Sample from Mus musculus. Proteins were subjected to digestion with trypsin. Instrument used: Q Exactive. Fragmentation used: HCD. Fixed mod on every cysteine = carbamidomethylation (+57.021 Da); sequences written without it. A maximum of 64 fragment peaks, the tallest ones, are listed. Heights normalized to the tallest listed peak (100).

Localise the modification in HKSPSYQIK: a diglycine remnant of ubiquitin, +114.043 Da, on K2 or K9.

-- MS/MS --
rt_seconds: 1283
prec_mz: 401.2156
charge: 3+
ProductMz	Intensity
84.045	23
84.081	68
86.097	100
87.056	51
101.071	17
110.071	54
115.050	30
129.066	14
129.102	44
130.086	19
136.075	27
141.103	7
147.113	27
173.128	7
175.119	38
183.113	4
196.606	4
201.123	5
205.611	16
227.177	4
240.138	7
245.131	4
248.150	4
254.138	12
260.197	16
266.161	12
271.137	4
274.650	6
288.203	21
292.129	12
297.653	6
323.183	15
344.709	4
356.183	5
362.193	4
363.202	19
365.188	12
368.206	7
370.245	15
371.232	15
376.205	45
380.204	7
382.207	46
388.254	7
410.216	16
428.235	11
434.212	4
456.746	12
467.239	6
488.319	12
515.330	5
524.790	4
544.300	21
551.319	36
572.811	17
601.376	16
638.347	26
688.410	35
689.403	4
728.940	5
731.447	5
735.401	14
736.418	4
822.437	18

The modification resides on K2; written in full, HK[GG]SPSYQIK. y1 at 147.113, y4 at 551.319 and y5 at 638.347 will fit K2 but will not fit K9.

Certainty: 99%
Peak identities:
84.045  Q-NH3 immonium
84.081  K-NH3 immonium
86.097  L/I immonium
101.071  Q immonium
110.071  H immonium
129.102  y1-H2O
130.086  y1-NH3
136.075  Y immonium
147.113  y1
260.197  y2
362.193  b2-H2O
368.206  y6++
370.245  y3-H2O
371.232  y3-NH3
380.204  b2
388.254  y3
467.239  b3
551.319  y4
638.347  y5
735.401  y6
822.437  y7